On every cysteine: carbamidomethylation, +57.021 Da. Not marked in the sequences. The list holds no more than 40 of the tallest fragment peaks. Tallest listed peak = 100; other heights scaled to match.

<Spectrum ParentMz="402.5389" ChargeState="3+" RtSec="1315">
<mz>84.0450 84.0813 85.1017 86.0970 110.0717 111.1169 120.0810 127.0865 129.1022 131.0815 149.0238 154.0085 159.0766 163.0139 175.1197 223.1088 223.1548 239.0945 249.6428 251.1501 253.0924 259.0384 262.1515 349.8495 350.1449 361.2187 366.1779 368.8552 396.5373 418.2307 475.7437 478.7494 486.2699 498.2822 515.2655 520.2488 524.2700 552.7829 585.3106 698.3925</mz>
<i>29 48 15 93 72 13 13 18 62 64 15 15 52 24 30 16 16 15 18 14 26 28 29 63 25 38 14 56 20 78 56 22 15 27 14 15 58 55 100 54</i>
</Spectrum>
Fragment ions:
585.3106: y5
86.0970: Imm-L/I
418.2307: y7 2+
110.0717: Imm-H
131.0815: a2
349.8495: y9 3+
524.2700: y9 2+
475.7437: y8 2+
368.8552: y10 3+
552.7829: y10 2+
698.3925: y6
159.0766: b2
361.2187: y3
175.1197: y1
262.1515: y2
498.2822: y4
253.0924: int DH
350.1449: int PDH
396.5373: precursor-H2O 3+
249.6428: y4 2+
223.1548: int HL-CO
366.1779: int DHL
251.1501: int HL
515.2655: y9-H2O 2+
Possible peptides:
- TGPDHLSHVSR 0.99
Modified residues: none; Calculated mass: 1204.5949 Da; Explained intensity: 75%; Observed mass: 1204.595 Da; Residues whose order the peaks leave open: none

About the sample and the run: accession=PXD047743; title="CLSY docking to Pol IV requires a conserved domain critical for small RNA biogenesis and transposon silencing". The sample is from Arabidopsis thaliana. Sample conditions: material: flowers, immunoprecipitated. The digest was prepared with trypsin. Run on Q Exactive.